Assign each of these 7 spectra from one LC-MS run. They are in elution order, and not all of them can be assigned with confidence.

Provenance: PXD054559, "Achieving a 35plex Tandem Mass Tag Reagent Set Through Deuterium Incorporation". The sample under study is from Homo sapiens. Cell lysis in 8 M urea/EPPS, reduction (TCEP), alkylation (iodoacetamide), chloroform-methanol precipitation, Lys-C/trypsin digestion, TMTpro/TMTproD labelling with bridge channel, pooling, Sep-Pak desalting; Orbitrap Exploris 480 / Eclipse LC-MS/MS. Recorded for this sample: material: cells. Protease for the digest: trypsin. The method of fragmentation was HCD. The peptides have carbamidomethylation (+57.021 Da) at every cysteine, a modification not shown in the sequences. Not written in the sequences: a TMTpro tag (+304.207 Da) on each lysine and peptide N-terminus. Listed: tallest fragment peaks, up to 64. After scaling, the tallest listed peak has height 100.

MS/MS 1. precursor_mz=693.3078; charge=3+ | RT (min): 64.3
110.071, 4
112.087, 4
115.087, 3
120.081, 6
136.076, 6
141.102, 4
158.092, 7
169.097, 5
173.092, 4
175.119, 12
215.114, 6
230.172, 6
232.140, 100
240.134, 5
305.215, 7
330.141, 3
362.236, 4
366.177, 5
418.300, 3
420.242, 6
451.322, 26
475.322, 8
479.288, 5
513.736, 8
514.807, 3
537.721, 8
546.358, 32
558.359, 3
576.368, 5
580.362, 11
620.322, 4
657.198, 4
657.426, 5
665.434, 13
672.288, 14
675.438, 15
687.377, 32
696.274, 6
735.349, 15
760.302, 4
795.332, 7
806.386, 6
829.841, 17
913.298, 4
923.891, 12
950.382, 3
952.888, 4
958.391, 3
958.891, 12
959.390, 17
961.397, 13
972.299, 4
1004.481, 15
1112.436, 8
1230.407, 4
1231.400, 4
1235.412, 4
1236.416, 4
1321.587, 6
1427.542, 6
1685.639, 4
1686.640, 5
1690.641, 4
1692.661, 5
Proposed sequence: DAEDAMDAMDGAVLDGR, carrying a sodium ion in place of a proton (+21.982 Da) at an undetermined site
Conf.: 0.90
Protein match: Serine/arginine-rich splicing factor 2 (SRSF2, Q01130)
Taxon: Homo sapiens
Measured neutral mass: 2076.902 Da
Matched peaks:
110.071, 4 ?
112.087, 4 R-NH3 immonium
115.087, 3 ?
120.081, 6 ?
136.076, 6 ?
141.102, 4 ?
158.092, 7 y1-NH3+
169.097, 5 ?
173.092, 4 ?
175.119, 12 y1+
215.114, 6 y2-NH3+
230.172, 6 ?
232.140, 100 y2+
240.134, 5 ?
305.215, 7 whole tag
330.141, 3 y3-NH3+
362.236, 4 ?
366.177, 5 ?
418.300, 3 ?
420.242, 6 b1+
451.322, 26 ?
475.322, 8 ?
479.288, 5 ?
513.736, 8 ?
514.807, 3 ?
537.721, 8 ?
546.358, 32 ?
558.359, 3 ?
576.368, 5 ?
580.362, 11 ?
620.322, 4 b3+
657.198, 4 ?
657.426, 5 ?
665.434, 13 ?
672.288, 14 y13++
675.438, 15 ?
687.377, 32 y7+
696.274, 6 ?
735.349, 15 b4+
760.302, 4 ?
795.332, 7 ?
806.386, 6 b5+
829.841, 17 y16++
913.298, 4 ?
923.891, 12 ?
950.382, 3 ?
952.888, 4 ?
958.391, 3 ?
958.891, 12 ?
959.390, 17 ?
961.397, 13 ?
972.299, 4 ?
1004.481, 15 y10+
1112.436, 8 ?
1230.407, 4 ?
1231.400, 4 ?
1235.412, 4 ?
1236.416, 4 ?
1321.587, 6 ?
1427.542, 6 ?
1685.639, 4 ?
1686.640, 5 ?
1690.641, 4 ?
1692.661, 5 ?

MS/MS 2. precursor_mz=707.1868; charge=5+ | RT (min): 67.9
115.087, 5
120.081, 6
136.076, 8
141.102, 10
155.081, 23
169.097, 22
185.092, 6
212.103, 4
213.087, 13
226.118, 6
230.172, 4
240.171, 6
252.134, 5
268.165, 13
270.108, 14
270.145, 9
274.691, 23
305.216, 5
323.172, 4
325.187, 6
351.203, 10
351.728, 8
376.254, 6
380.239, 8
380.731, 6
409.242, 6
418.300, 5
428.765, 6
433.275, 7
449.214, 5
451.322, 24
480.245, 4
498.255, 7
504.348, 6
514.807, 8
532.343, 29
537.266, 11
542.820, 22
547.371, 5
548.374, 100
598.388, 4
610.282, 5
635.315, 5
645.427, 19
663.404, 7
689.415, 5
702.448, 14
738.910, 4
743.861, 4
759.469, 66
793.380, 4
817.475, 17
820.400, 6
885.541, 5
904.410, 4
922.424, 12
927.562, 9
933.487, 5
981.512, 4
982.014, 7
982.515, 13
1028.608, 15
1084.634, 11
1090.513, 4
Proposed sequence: AGVLGGPATPASGPGPASAEPAVTEPGLGPDPK via the M+1 peak
Conf.: 0.90
Mods: only the fixed ones
Monoisotopic mass: 3529.8914 Da
Protein match: DNA methyltransferase 1-associated protein 1 (DMAP1, Q9NPF5)
Taxon: Homo sapiens
Measured neutral mass: 3530.898 Da (M+1 peak)
Stretches of unproven order: P7-A8, P10-E25, P26-L28
Matched peaks:
115.087, 5 ?
120.081, 6 ?
136.076, 8 ?
141.102, 10 internal PA-CO
155.081, 23 internal GP
169.097, 22 internal PA
185.092, 6 internal PD-CO
212.103, 4 internal GGP
213.087, 13 internal PD
226.118, 6 internal GPA
230.172, 4 ?
240.171, 6 ?
252.134, 5 internal PGP
268.165, 13 internal PAV
270.108, 14 internal GPD
270.145, 9 internal PAT
274.691, 23 y2++
305.216, 5 whole tag
323.172, 4 internal PGPA
325.187, 6 internal LGGP
351.203, 10 ?
351.728, 8 ?
376.254, 6 b1+
380.239, 8 ?
380.731, 6 y4++
409.242, 6 y5++
418.300, 5 ?
428.765, 6 ?
433.275, 7 b2+
449.214, 5 ?
451.322, 24 y1+
480.245, 4 ?
498.255, 7 internal PAVTE
504.348, 6 a3+
514.807, 8 ?
532.343, 29 b3+
537.266, 11 internal PGLGPD
542.820, 22 y8++
547.371, 5 ?
548.374, 100 y2+
598.388, 4 ?
610.282, 5 ?
635.315, 5 ?
645.427, 19 b4+
663.404, 7 y3+
689.415, 5 ?
702.448, 14 b5+
738.910, 4 ?
743.861, 4 ?
759.469, 66 b6+
793.380, 4 ?
817.475, 17 y5+
820.400, 6 ?
885.541, 5 ?
904.410, 4 ?
922.424, 12 ?
927.562, 9 b8+
933.487, 5 ?
981.512, 4 ?
982.014, 7 ?
982.515, 13 ?
1028.608, 15 b9+
1084.634, 11 y8+
1090.513, 4 ?

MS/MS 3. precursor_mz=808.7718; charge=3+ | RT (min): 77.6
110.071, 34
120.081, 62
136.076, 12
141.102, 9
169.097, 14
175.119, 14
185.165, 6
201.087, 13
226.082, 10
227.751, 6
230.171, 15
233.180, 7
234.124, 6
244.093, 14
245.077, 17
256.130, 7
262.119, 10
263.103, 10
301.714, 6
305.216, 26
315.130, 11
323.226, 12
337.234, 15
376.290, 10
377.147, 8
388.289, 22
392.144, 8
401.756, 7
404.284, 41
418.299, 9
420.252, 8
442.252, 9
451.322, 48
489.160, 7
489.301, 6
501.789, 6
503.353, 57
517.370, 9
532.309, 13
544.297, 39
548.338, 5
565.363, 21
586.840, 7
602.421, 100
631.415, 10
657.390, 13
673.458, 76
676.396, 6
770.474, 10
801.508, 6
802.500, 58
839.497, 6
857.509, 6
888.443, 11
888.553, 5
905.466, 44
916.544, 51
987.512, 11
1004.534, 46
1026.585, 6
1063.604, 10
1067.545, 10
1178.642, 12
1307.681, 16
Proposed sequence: VVVAENFDEIVN[-17.0265]NENK
Conf.: 0.35
Lower-ranked matches: VVVAENFDEIVNN[-17.0265]ENK (confidence 0.35)
Localization is not certain.
Measured neutral mass: 2423.294 Da
Matched peaks, taking the likeliest candidate:
110.071, 34 ?
120.081, 62 F immonium
136.076, 12 ?
141.102, 9 ?
169.097, 14 ?
175.119, 14 ?
185.165, 6 ?
201.087, 13 internal AE
226.082, 10 internal EN-H2O
227.751, 6 ?
230.171, 15 ?
233.180, 7 ?
234.124, 6 internal NF-CO
244.093, 14 internal EN
245.077, 17 internal DE
256.130, 7 ?
262.119, 10 internal NF
263.103, 10 internal FD
301.714, 6 ?
305.216, 26 whole tag
315.130, 11 internal AEN
323.226, 12 ?
337.234, 15 ?
376.290, 10 a1+
377.147, 8 internal NFD
388.289, 22 ?
392.144, 8 internal FDE
401.756, 7 ?
404.284, 41 b1+
418.299, 9 ?
420.252, 8 ?
442.252, 9 ?
451.322, 48 y1+
489.160, 7 ?
489.301, 6 ?
501.789, 6 ?
503.353, 57 b2+
517.370, 9 ?
532.309, 13 ?
544.297, 39 ?
548.338, 5 y2-NH3+
565.363, 21 y2+
586.840, 7 ?
602.421, 100 b3+
631.415, 10 ?
657.390, 13 ?
673.458, 76 b4+
676.396, 6 y3-H2O+
770.474, 10 ?
801.508, 6 ?
802.500, 58 b5+
839.497, 6 ?
857.509, 6 ?
888.443, 11 y5-NH3+
888.553, 5 a6+
905.466, 44 y5+
916.544, 51 b6+
987.512, 11 y6-NH3+
1004.534, 46 y6+
1026.585, 6 ?
1063.604, 10 b7+
1067.545, 10 ?
1178.642, 12 b8+
1307.681, 16 b9+

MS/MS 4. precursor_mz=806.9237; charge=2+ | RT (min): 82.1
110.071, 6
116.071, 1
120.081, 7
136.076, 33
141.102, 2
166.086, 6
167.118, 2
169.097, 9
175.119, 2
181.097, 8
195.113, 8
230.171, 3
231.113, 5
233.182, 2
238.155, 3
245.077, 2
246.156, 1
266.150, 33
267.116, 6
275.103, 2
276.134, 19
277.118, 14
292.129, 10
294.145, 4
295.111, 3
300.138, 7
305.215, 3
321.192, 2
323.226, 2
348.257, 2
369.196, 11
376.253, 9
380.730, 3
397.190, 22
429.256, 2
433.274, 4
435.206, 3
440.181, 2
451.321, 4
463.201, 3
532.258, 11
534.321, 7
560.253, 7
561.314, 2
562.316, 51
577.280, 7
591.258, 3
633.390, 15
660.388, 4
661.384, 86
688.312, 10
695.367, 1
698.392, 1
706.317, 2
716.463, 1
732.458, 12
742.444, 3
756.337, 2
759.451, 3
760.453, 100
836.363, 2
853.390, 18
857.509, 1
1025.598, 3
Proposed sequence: AGEVVPPAMYQF
Conf.: 0.99
Mods: only the fixed ones
Monoisotopic mass: 1611.8292 Da
Protein match: MICOS complex subunit MIC13 (MICOS13, Q5XKP0)
Taxon: Homo sapiens
Measured neutral mass: 1611.833 Da
Stretches of unproven order: P7-A8, M9-Y10
Matched peaks:
110.071, 6 ?
116.071, 1 ?
120.081, 7 F immonium
136.076, 33 Y immonium
141.102, 2 internal PA-CO
166.086, 6 y1+
167.118, 2 internal PP-CO
169.097, 9 internal PA
175.119, 2 ?
181.097, 8 ?
195.113, 8 internal PP
230.171, 3 ?
231.113, 5 ?
233.182, 2 ?
238.155, 3 ?
245.077, 2 ?
246.156, 1 ?
266.150, 33 internal PPA
267.116, 6 internal MY-CO
275.103, 2 ?
276.134, 19 y2-H2O+
277.118, 14 y2-NH3+
292.129, 10 internal YQ
294.145, 4 y2+
295.111, 3 internal MY
300.138, 7 internal PAM
305.215, 3 whole tag
321.192, 2 ?
323.226, 2 ?
348.257, 2 a1+
369.196, 11 ?
376.253, 9 b1+
380.730, 3 ?
397.190, 22 internal PPAM
429.256, 2 ?
433.274, 4 b2+
435.206, 3 ?
440.181, 2 y3-NH3+
451.321, 4 ?
463.201, 3 internal PAMY
532.258, 11 ?
534.321, 7 a3+
560.253, 7 internal PPAMY
561.314, 2 ?
562.316, 51 b3+
577.280, 7 ?
591.258, 3 internal PAMYQ
633.390, 15 a4+
660.388, 4 ?
661.384, 86 b4+
688.312, 10 internal PPAMYQ
695.367, 1 ?
698.392, 1 ?
706.317, 2 ?
716.463, 1 ?
732.458, 12 a5+
742.444, 3 b5-H2O+
756.337, 2 y6+
759.451, 3 ?
760.453, 100 b5+
836.363, 2 y7-NH3+
853.390, 18 y7+
857.509, 1 b6+
1025.598, 3 b8+

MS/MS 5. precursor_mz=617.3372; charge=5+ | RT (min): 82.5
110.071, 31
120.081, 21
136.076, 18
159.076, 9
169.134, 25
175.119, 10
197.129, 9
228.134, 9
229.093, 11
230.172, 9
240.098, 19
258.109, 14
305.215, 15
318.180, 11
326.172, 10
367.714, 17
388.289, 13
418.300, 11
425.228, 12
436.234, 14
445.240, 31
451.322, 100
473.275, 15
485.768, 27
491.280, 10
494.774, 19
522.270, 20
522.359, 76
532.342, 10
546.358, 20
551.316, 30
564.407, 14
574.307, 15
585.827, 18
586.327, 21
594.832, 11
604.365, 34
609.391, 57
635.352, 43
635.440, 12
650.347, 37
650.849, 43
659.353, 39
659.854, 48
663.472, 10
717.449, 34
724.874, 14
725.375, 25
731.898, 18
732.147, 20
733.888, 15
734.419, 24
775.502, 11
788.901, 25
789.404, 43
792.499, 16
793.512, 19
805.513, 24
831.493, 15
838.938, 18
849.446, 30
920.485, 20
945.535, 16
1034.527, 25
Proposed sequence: SSVSHSVLSEMQVIEQETPVSAK via the M+2 peak
Conf.: 0.98
Mods: only the fixed ones
Monoisotopic mass: 3079.6357 Da
Protein match: ADP-ribosylation factor GTPase-activating protein 2 (ARFGAP2, Q8N6H7)
Taxon: Homo sapiens
Measured neutral mass: 3081.650 Da (M+2 peak)
Stretches of unproven order: S1-S6, V13-T18, P19-V20
Matched peaks:
110.071, 31 H immonium
120.081, 21 ?
136.076, 18 ?
159.076, 9 ?
169.134, 25 ?
175.119, 10 ?
197.129, 9 ?
228.134, 9 ?
229.093, 11 ?
230.172, 9 ?
240.098, 19 ?
258.109, 14 ?
305.215, 15 whole tag
318.180, 11 ?
326.172, 10 ?
367.714, 17 ?
388.289, 13 ?
418.300, 11 ?
425.228, 12 ?
436.234, 14 b6-H2O++
445.240, 31 b6++
451.322, 100 y1+
473.275, 15 ?
485.768, 27 b7-H2O++
491.280, 10 ?
494.774, 19 b7++
522.270, 20 ?
522.359, 76 y2+
532.342, 10 ?
546.358, 20 ?
551.316, 30 b8++
564.407, 14 ?
574.307, 15 ?
585.827, 18 b9-H2O++
586.327, 21 b9-H2O++ M+1
594.832, 11 b9++
604.365, 34 ?
609.391, 57 y3+
635.352, 43 ?
635.440, 12 ?
650.347, 37 b10-H2O++
650.849, 43 b10-H2O++ M+1
659.353, 39 b10++
659.854, 48 b10++ M+1
663.472, 10 ?
717.449, 34 ?
724.874, 14 b11++
725.375, 25 b11++ M+1
731.898, 18 ?
732.147, 20 ?
733.888, 15 ?
734.419, 24 ?
775.502, 11 ?
788.901, 25 b12++
789.404, 43 b12++ M+1
792.499, 16 ?
793.512, 19 ?
805.513, 24 y5+
831.493, 15 ?
838.938, 18 ?
849.446, 30 ?
920.485, 20 ?
945.535, 16 ?
1034.527, 25 ?

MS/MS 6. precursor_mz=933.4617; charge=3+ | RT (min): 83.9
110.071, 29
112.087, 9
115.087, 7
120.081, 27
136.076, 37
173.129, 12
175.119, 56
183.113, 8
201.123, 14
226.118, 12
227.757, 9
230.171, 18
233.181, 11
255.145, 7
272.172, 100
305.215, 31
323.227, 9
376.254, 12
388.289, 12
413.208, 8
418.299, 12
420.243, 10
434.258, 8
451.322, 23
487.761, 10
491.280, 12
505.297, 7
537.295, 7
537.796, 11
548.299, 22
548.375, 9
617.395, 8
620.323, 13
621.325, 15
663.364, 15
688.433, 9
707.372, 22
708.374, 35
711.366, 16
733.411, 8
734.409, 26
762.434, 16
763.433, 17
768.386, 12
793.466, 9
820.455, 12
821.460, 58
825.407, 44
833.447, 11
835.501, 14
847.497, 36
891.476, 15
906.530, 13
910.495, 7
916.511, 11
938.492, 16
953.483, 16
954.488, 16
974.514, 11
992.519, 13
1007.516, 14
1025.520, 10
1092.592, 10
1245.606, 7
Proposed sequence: QTEVETVM[+15.9949]SEVSGFPMPQLDPR via the M+1 peak
Conf.: 0.80
Measured neutral mass: 2797.363 Da (M+1 peak)
Matched peaks:
110.071, 29 ?
112.087, 9 R-NH3 immonium
115.087, 7 ?
120.081, 27 F immonium
136.076, 37 ?
173.129, 12 ?
175.119, 56 y1+
183.113, 8 ?
201.123, 14 ?
226.118, 12 ?
227.757, 9 ?
230.171, 18 ?
233.181, 11 ?
255.145, 7 y2-NH3+
272.172, 100 y2+
305.215, 31 whole tag
323.227, 9 ?
376.254, 12 ?
388.289, 12 ?
413.208, 8 ?
418.299, 12 ?
420.243, 10 ?
434.258, 8 ?
451.322, 23 ?
487.761, 10 ?
491.280, 12 ?
505.297, 7 ?
537.295, 7 ?
537.796, 11 ?
548.299, 22 ?
548.375, 9 ?
617.395, 8 ?
620.323, 13 ?
621.325, 15 ?
663.364, 15 b3+
688.433, 9 ?
707.372, 22 ?
708.374, 35 y6-NH3+
711.366, 16 ?
733.411, 8 ?
734.409, 26 ?
762.434, 16 b4+
763.433, 17 b4+ M+1
768.386, 12 ?
793.466, 9 ?
820.455, 12 ?
821.460, 58 ?
825.407, 44 ?
833.447, 11 ?
835.501, 14 ?
847.497, 36 ?
891.476, 15 b5+
906.530, 13 ?
910.495, 7 ?
916.511, 11 ?
938.492, 16 ?
953.483, 16 y8+
954.488, 16 y8+ M+1
974.514, 11 b6-H2O+
992.519, 13 b6+
1007.516, 14 ?
1025.520, 10 ?
1092.592, 10 ?
1245.606, 7 ?

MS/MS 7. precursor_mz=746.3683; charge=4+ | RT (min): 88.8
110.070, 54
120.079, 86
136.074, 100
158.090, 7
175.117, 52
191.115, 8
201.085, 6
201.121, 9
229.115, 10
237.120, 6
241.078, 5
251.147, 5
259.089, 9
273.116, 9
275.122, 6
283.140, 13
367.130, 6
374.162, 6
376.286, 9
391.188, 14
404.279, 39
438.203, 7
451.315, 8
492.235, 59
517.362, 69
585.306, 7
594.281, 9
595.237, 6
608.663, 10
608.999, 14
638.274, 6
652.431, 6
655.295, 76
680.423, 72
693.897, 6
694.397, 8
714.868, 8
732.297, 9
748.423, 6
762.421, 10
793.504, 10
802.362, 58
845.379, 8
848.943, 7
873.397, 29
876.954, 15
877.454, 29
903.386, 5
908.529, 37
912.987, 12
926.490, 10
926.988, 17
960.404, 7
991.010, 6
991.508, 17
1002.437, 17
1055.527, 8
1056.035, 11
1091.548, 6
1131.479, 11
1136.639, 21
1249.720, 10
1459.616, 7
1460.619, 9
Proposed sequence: VLYIDIDIHHGDGVEEAFYTTDR
Conf.: 0.90
Mods: only the fixed ones
Monoisotopic mass: 2981.4732 Da
Measured neutral mass: 2981.444 Da
Stretches of unproven order: I6-D7, G11-G13, T21-D22
Matched peaks:
110.070, 54 H immonium
120.079, 86 F immonium
136.074, 100 Y immonium
158.090, 7 y1-NH3+
175.117, 52 y1+
191.115, 8 ?
201.085, 6 internal EA
201.121, 9 internal ID-CO
229.115, 10 internal ID
237.120, 6 ?
241.078, 5 internal EE-H2O
251.147, 5 internal IH
259.089, 9 internal EE
273.116, 9 y2-NH3+
275.122, 6 internal HH
283.140, 13 ?
367.130, 6 internal HGDG
374.162, 6 y3-NH3+
376.286, 9 a1+
391.188, 14 y3+
404.279, 39 b1+
438.203, 7 ?
451.315, 8 ?
492.235, 59 y4+
517.362, 69 b2+
585.306, 7 ?
594.281, 9 ?
595.237, 6 ?
608.663, 10 ?
608.999, 14 ?
638.274, 6 y5-NH3+
652.431, 6 a3+
655.295, 76 y5+
680.423, 72 b3+
693.897, 6 b9++
694.397, 8 b9++ M+1
714.868, 8 ?
732.297, 9 ?
748.423, 6 ?
762.421, 10 b10++
793.504, 10 b4+
802.362, 58 y6+
845.379, 8 ?
848.943, 7 ?
873.397, 29 y7+
876.954, 15 b13++
877.454, 29 b13++ M+1
903.386, 5 ?
908.529, 37 b5+
912.987, 12 ?
926.490, 10 b14++
926.988, 17 b14++ M+1
960.404, 7 ?
991.010, 6 b15++
991.508, 17 ?
1002.437, 17 y8+
1055.527, 8 b16++
1056.035, 11 b16++ M+1
1091.548, 6 ?
1131.479, 11 y9+
1136.639, 21 b7+
1249.720, 10 b8+
1459.616, 7 y13+
1460.619, 9 y13+ M+1